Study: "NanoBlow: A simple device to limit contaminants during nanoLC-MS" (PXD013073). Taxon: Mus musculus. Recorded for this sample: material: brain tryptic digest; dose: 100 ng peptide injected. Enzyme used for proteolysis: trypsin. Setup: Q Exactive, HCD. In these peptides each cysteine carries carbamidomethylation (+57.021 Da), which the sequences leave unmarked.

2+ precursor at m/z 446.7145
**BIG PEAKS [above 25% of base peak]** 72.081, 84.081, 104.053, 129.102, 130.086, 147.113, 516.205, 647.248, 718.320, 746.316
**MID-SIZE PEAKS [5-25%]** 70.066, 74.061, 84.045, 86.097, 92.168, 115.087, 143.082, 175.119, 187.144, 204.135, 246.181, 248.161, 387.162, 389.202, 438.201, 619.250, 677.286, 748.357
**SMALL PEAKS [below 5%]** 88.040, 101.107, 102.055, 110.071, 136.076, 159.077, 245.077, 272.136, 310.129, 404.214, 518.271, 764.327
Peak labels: y1 (147.113), y2 (246.181), y6 2+ (389.202), b2 (272.136), b3 (387.162), b4 (516.205), b5 (647.248), b6 (746.316), y1-H2O (129.102), y1-NH3 (130.086), a1 (88.040), a5 (619.250), a6 (718.320), p-NH3 2+ (438.201), int. DE (245.077), Imm-V (72.081), Imm-E-H2O (84.045), Imm-K-NH3 (84.081), Imm-K (101.107), Imm-E (102.055), Imm-M (104.053)
Proposed sequence: DRDEMVK, 0.99
Modifications: none
Chemical formula: C35H61N11O14S
Calculated mass: 891.4120 Da
Backbone bonds with an ion: 6 of 6
Protein match: Plasma membrane calcium-transporting ATPase 2 (Atp2b2, Q9R0K7)
Location: 607-613
Species: Mus musculus
Order taken from the database: none